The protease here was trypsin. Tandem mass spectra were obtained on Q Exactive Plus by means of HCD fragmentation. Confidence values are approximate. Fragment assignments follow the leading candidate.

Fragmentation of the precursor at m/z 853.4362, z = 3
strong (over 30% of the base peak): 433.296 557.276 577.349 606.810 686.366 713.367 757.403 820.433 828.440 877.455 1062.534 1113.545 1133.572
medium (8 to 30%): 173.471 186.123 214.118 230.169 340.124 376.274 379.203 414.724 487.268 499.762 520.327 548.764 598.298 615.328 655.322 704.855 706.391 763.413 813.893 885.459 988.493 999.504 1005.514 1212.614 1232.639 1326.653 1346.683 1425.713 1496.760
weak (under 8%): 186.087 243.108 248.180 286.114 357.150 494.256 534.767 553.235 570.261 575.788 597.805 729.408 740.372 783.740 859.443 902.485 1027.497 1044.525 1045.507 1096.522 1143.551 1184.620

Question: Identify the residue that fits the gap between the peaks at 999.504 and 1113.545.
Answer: The distance between the peaks is 114.041, which fits the residue mass of asparagine (N), 114.043.

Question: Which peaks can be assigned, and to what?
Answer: y1 = 376.274; y2 = 433.296; y3 = 520.327; y4 = 577.349; y5 = 706.391; y6 = 763.413; y7 = 820.433; y8 = 877.455; y9 = 1005.514; y10 = 1062.534; y11 = 1133.572; y12 = 1232.639; y13 = 1346.683; b2 = 487.268; b3 = 615.328; b4 = 686.366; b5 = 757.403; b6 = 828.440; b7 = 885.459; b8 = 999.504; b9 = 1113.545; b10 = 1212.614; b11 = 1326.653; b12 = 1425.713; b13 = 1496.760; y8-18 = 859.443; y9-17 = 988.493; y9-18^2+ = 494.256; y10-18 = 1044.525; y10-17 = 1045.507; b3-17 = 598.298; b5-17 = 740.372; b9-17 = 1096.522; a5 = 729.408; a10 = 1184.620; internal GQ = 186.087; internal NV-28 = 186.123; internal NV = 214.118; internal AGN = 243.108; internal GNN = 286.114; internal AGNN = 357.150; tag ion = 230.169

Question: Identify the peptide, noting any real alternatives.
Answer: [+229.1629]-QEQAAAGNNVNVAGQGGGEGSGK[+229.1629] [0.99]

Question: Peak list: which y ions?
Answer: y1, y2, y3, y4, y5, y6, y7, y8, y9, y10, y11, y12 and y13.

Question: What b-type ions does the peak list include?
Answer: b2, b3, b4, b5, b6, b7, b8, b9, b10, b11, b12 and b13.

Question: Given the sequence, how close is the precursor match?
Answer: The error is -0.7 ppm relative to the theoretical m/z of 853.4368.